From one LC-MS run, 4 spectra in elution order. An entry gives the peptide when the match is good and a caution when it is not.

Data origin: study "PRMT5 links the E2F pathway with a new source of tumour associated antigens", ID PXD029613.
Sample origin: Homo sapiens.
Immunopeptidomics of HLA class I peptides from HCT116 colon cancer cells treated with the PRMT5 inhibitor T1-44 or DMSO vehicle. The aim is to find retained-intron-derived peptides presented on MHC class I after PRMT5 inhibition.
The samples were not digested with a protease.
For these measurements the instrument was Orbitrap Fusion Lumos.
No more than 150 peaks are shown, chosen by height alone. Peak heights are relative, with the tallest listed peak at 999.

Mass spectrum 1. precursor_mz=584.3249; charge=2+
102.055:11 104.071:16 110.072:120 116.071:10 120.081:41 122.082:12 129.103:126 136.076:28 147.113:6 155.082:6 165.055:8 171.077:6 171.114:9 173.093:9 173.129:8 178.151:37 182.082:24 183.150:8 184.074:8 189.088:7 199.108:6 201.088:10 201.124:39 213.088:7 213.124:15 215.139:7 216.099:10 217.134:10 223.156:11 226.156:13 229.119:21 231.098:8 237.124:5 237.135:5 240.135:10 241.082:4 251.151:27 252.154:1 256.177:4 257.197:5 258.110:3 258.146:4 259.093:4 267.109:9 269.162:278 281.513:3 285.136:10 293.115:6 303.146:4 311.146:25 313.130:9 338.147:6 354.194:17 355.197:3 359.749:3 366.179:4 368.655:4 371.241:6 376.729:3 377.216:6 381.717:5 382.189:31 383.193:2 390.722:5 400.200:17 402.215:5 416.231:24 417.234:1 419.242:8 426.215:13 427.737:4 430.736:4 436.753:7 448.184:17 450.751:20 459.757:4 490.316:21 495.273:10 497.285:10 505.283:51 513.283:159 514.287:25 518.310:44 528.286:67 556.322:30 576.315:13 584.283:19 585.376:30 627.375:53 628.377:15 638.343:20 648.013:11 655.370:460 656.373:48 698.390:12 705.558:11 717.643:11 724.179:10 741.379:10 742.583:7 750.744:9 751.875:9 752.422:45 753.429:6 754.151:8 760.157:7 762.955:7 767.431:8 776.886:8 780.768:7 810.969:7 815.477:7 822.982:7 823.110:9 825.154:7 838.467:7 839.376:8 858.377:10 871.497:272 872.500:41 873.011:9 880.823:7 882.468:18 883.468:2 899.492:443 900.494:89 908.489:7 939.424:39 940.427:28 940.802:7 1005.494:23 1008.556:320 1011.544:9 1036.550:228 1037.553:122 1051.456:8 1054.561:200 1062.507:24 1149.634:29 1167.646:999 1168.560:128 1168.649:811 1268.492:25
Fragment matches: none made
Candidates, best first: no reliable match

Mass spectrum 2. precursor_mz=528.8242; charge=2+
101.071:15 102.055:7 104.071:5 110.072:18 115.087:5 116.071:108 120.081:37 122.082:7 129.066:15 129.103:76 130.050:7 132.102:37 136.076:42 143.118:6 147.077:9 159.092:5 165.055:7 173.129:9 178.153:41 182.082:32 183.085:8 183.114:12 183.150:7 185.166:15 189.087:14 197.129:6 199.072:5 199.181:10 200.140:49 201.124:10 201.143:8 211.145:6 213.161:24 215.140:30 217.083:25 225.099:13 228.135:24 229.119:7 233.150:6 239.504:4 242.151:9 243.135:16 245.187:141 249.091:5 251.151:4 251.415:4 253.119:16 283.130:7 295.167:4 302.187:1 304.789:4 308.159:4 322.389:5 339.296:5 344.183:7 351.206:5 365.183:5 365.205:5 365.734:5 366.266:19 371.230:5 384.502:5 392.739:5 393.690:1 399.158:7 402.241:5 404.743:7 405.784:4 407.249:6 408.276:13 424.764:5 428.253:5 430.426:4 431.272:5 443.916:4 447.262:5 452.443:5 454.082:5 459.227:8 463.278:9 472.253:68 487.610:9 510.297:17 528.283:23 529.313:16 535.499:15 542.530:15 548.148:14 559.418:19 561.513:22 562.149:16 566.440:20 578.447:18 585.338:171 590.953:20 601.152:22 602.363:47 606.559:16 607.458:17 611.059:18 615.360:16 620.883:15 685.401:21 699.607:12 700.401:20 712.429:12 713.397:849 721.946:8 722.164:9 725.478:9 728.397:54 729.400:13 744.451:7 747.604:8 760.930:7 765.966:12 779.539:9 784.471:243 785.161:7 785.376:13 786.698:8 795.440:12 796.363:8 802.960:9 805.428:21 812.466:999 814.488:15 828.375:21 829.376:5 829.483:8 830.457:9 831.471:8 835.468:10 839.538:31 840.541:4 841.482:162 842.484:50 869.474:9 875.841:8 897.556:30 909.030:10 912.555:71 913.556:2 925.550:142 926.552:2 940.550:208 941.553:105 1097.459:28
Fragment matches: 101.071 -> immonium Q | 102.055 -> immonium E | 132.102 -> y1 | 185.166 -> internal VL-CO | 189.087 -> internal SE-CO | 199.072 -> internal SE-H2O | 200.140 -> internal QV-CO | 201.143 -> internal QV-CO M+1 | 213.161 -> internal VL | 215.140 -> internal EL-CO | 217.083 -> internal SE | 228.135 -> internal QV | 242.151 -> internal LQ | 243.135 -> internal EL | 245.187 -> y2 | 463.278 -> b8++ | 472.253 -> b4 | 585.338 -> b5 | 685.401 -> a6 | 713.397 -> b6 | 784.471 -> a7 | 795.440 -> b7-NH3 | 812.466 -> b7 | 897.556 -> a8 | 925.550 -> b8 | 926.552 -> b8 M+1
Candidates, best first: {"RVSELQVLL": 0.90}
Elemental formula: C47H85N13O14 | Calculated monoisotopic mass: 1055.6339 Da | Precursor mass error: -0.0 ppm

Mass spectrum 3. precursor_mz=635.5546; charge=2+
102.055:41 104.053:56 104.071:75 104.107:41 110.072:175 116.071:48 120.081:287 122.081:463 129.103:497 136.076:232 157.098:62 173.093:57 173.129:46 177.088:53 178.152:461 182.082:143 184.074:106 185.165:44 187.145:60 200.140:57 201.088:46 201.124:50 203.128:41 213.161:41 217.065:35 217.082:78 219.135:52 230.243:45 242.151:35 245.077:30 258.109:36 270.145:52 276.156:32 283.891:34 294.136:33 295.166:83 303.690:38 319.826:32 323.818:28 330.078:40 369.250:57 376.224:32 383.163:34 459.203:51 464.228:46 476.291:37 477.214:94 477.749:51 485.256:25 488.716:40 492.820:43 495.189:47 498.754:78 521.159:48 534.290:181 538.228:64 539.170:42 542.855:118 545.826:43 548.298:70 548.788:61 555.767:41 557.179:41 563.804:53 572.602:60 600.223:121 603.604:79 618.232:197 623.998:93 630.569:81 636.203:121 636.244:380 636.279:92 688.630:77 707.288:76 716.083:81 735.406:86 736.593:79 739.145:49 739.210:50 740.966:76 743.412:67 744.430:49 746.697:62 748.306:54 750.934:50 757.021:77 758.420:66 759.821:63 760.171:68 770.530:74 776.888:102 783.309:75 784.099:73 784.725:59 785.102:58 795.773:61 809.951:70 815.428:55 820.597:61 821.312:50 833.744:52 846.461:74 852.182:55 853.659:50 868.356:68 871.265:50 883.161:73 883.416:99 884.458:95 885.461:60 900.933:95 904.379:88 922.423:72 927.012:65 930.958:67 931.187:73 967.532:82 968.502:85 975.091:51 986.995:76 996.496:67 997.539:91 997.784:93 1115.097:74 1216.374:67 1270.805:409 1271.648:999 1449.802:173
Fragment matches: none made
Candidates, best first: unidentified

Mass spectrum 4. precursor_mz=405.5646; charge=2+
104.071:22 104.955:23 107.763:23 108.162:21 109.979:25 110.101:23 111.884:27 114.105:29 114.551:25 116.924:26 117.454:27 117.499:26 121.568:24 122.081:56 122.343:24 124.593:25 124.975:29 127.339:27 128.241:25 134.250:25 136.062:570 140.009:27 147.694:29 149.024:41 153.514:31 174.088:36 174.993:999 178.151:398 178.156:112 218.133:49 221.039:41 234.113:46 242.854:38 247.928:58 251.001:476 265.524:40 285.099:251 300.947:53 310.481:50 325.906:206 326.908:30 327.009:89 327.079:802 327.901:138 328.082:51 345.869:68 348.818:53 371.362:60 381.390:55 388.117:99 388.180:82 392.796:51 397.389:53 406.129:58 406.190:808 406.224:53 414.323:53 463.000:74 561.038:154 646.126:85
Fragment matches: none made
Candidates, best first: unidentified